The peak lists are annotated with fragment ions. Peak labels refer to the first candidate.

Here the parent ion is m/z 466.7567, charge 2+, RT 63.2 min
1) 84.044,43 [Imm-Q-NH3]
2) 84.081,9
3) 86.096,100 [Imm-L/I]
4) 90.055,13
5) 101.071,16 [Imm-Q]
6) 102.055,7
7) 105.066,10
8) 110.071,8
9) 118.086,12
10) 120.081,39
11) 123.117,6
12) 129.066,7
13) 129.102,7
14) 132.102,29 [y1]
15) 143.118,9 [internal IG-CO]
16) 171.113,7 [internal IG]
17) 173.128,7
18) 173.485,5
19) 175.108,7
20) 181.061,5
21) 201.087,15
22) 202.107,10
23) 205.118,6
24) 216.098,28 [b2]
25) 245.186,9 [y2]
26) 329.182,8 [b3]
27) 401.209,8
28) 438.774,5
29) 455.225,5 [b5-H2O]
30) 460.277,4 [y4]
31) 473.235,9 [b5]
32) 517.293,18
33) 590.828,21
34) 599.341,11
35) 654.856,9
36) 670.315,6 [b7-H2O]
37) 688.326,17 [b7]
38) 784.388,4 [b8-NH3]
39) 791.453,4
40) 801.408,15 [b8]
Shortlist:
1. SQIGSSQLL [0.65]
2. QSKESQLL [0.30]
Different peptides fit this precursor.
Observed mass: 931.499 Da

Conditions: Material from Homo sapiens was analysed. Recorded for this sample: run type: fraction series; strain: SK-N-MC expressing HLA-A*02:01; material: cells; health: Ewing sarcoma; treatment: interferon gamma; dose: 100 IU/mL; time: 24 h; extract: HLA class I peptides (bb7.2 immunoprecipitation); fraction: 7. The peptides were not produced by a protease digestion step. MS instrument: Orbitrap Fusion | fragmentation: HCD.